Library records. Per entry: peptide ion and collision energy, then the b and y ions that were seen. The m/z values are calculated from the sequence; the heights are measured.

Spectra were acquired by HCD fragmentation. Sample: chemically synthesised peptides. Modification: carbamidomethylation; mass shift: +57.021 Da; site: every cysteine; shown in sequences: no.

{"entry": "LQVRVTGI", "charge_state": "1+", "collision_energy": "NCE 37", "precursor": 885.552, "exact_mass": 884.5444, "masses": [242.150,341.218,497.319,545.341,596.388,754.457,772.468], "heights": [81,11,28,6,3,6,100], "assignment": ["b_2","b_3","b_4","y_5","b_5","b_7","y_7"]}

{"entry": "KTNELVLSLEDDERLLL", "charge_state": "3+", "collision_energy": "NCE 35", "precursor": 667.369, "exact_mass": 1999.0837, "masses": [132.102,230.150,245.186,293.663,343.198,344.193,399.740,443.256,473.235,514.371,586.320,643.414,685.388,758.441,798.472,821.918,873.468,878.460,885.504,935.002,998.588,1002.510,1115.594,1202.626], "heights": [55,3,31,6,8,3,4,11,20,14,59,51,96,29,38,54,80,100,39,8,8,72,14,19], "assignment": ["y_1","b_2","y_2","b_5(2+)","b_6(2+)","b_3","b_7(2+)","b_8(2+)","b_4","y_4","b_5","y_5","b_6","y_6","b_7","b_14(2+)","y_7","b_15(2+)","b_8","b_16(2+)","b_9","y_8","y_9","y_10"]}

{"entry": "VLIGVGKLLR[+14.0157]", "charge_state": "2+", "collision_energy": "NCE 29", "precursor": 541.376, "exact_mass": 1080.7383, "masses": [189.135,213.160,302.219,326.244,350.247,378.758,383.265,415.303,435.300,482.334,491.842,543.398,600.419,699.488,756.509,869.593,982.677], "heights": [7,51,2,4,5,28,10,6,100,3,34,5,50,13,75,62,3], "assignment": ["y_1","b_2","y_2","b_3","y_6(2+)","y_7(2+)","b_4","y_3","y_8(2+)","b_5","y_9(2+)","y_4","y_5","y_6","y_7","y_8","y_9"]}

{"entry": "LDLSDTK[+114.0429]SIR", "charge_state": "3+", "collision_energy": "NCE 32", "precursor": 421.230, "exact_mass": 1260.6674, "masses": [175.119,229.118,288.203,309.190,342.202,359.714,375.235,429.234,460.743,517.285,617.373,718.421,833.448,920.480], "heights": [30,65,17,5,5,18,100,2,14,4,34,42,42,90], "assignment": ["y_1","b_2","y_2","y_4(2+)","b_3","y_5(2+)","y_3","b_4","y_7(2+)","y_8(2+)","y_4","y_5","y_6","y_7"]}

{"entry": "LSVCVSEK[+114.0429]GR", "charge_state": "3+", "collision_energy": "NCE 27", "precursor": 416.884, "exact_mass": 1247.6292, "masses": [175.119,201.123,232.140,237.643,300.192,345.680,395.214,460.222,474.278,475.230,524.764,568.280,603.321,690.353,789.421,949.452], "heights": [10,22,18,2,2,5,3,8,27,44,10,12,25,100,47,34], "assignment": ["y_1","b_2","y_2","y_3(2+)","b_3","y_5(2+)","y_6(2+)","b_4","y_3","y_7(2+)","y_8(2+)","y_9(2+)","y_4","y_5","y_6","y_7"]}

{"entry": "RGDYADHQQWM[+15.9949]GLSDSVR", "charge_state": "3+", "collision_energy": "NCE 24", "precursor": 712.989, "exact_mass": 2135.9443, "masses": [472.204,536.234,702.791,733.384,815.343], "heights": [67,100,67,67,33], "assignment": ["b_8(2+)","b_9(2+)","b_11(2+)","y_7","b_7"]}

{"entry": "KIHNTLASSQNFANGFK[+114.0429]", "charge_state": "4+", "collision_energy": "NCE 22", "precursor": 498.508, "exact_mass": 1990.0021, "masses": [261.156,290.148,325.666,354.214,360.865,389.732,398.879,399.201,408.224,433.248,447.902,465.246,471.581,476.764,528.602,540.793,579.289,594.336,597.815,650.326,671.349,706.868,778.457,792.400,797.394,911.437], "heights": [30,4,2,8,3,6,10,7,10,8,17,18,6,7,7,23,28,3,100,29,28,11,2,7,7,4], "assignment": ["y_1","y_4(2+)","y_5(2+)","b_6(2+)","b_10(3+)","b_7(2+)","b_11(3+)","y_6(2+)","y_2","b_8(2+)","b_12(3+)","y_3","b_13(3+)","b_9(2+)","b_15(3+)","b_10(2+)","y_4","b_5","b_11(2+)","y_5","b_12(2+)","b_13(2+)","b_7","b_15(2+)","y_6","y_7"]}